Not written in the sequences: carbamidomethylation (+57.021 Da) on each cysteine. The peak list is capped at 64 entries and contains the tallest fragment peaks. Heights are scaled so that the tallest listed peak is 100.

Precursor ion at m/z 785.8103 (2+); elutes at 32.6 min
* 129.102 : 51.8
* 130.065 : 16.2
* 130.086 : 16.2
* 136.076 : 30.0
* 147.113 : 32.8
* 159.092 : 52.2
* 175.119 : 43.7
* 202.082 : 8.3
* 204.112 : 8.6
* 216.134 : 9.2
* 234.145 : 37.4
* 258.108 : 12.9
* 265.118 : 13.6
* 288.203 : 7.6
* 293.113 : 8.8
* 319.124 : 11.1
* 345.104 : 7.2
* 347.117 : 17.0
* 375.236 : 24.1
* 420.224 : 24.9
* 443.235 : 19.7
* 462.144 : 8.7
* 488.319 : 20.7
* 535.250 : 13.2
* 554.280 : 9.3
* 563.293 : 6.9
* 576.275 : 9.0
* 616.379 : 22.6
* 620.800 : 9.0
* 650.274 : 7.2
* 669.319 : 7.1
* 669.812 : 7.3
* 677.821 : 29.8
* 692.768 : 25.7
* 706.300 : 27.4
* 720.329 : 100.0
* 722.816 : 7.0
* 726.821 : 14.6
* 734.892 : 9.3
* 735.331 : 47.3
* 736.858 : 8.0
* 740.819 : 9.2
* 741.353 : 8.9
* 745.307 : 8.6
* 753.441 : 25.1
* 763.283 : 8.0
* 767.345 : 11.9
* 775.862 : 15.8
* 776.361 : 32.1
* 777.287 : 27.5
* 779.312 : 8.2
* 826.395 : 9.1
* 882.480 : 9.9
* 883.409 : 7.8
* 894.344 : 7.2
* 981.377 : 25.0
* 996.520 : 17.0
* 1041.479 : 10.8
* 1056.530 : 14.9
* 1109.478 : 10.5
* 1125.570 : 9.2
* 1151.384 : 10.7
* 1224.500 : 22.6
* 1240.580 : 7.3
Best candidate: WCDKSDEDDWSK (almost certain)
Molecular formula: C66H91N17O26S
Calculated mass: 1569.6042 Da
Precursor mass error: +1.2 ppm
Intensity explained: 36%
Backbone bonds with an ion: 11 of 11
Source protein: ATP-dependent RNA helicase DDX3X (DDX3X, O00571)
Location: 127-138
Taxon: Homo sapiens
Precursor neutral mass: 1569.606 Da
Residues whose order the peaks leave open: none
Fragment matches: 147.113: y1, 234.145: y2, 420.224: y3, 535.250: y4, 650.274: y5, 779.312: y6, 894.344: y7, 981.377: y8, 1109.478: y9, 1224.500: y10, 692.768: y11++, 347.117: b2, 462.144: b3, 1151.384: b9, 129.102: y1-H2O, 130.086: y1-NH3, 216.134: y2-H2O, 319.124: a2, 777.287: parent-NH3++, 159.092: Imm-W

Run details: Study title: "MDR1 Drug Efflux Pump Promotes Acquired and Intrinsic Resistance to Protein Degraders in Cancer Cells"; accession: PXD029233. The biological material was derived from Homo sapiens. Sample details: strain: SUM159; material: cancer cells; resistance: MZ1-resistant; extract: total proteome. The protease here was trypsin. MS/MS fragmentation: HCD.